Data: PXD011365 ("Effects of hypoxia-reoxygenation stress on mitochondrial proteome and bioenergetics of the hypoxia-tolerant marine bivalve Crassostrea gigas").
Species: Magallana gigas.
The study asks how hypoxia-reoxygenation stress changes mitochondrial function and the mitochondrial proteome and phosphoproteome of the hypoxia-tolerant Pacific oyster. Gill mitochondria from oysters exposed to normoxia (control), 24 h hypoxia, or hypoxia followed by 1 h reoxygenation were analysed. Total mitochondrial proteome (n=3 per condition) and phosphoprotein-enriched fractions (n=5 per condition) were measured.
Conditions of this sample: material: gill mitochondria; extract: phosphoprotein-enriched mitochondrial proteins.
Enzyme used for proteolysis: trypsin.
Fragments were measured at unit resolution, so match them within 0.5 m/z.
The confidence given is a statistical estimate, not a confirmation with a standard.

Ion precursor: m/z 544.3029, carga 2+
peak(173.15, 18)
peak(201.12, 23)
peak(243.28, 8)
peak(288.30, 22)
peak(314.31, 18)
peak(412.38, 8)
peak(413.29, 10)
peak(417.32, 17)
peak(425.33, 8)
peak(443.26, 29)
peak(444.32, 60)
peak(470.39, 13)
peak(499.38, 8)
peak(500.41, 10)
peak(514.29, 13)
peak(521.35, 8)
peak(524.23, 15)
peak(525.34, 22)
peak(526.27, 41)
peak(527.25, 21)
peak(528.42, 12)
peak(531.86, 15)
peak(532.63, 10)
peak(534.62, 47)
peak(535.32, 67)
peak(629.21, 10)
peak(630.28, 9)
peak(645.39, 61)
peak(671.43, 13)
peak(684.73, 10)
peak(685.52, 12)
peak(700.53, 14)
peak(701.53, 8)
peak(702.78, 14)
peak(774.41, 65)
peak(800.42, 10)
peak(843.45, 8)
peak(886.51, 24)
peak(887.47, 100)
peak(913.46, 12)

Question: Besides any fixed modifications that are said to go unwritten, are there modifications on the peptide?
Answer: No modifications to list.

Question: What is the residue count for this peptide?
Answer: The peptide is 9 residues long.

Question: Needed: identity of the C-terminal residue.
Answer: R = arginine.

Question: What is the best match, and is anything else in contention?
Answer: SLLEVEEIR
Estimated probability: 99%
Runners-up: nothing close

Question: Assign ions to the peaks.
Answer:
887.47 → y7
535.32 → precursor-H2O²⁺
774.41 → y6
645.39 → y5
444.32 → y7²⁺
443.26 → b4
201.12 → b2
288.30 → y2
314.31 → b3
173.15 → a2
417.32 → y3
524.23 → b5-H2O
671.43 → b6
913.46 → b8
800.42 → b7
425.33 → b4-H2O

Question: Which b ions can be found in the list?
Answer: b2, b3, b4, b6, b7 and b8.